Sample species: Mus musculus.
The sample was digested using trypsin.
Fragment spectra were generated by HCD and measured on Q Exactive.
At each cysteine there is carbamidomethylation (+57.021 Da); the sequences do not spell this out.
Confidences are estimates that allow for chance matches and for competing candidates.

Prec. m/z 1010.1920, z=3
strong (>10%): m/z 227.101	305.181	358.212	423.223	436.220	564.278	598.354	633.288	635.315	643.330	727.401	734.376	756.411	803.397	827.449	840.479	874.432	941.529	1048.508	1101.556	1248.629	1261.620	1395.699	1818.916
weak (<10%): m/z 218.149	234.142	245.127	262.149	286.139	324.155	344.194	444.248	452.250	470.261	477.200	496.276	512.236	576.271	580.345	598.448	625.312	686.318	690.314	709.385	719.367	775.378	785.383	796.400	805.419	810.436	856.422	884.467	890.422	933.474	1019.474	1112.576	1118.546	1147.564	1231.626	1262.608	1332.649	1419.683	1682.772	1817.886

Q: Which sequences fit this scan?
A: EAESLLLAGVEVPEPVFFCTIEPPSVAK, very strong

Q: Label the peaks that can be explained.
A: y6 at 598.354, y9 at 941.529, y10 at 1101.556, y7 at 727.401, b8 at 827.449, b7 at 756.411, b6 at 643.330, y11 at 1248.629, VPEP internal at 423.223, y8 at 840.479, y12 at 1395.699, y16 at 1817.886, y7-H2O at 709.385, PEP internal at 324.155, y14^2+ at 796.400, y2 at 218.149, b6-H2O at 625.312, PPSVA internal at 452.250, b11 at 1112.576, b9 at 884.467, b5-H2O at 512.236, PVF internal at 344.194, GVE internal at 286.139, y6-H2O at 580.345

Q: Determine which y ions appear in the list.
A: y2, y6, y7, y8, y9, y10, y11, y12, y14 and y16.

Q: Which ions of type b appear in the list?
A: b6, b7, b8, b9 and b11.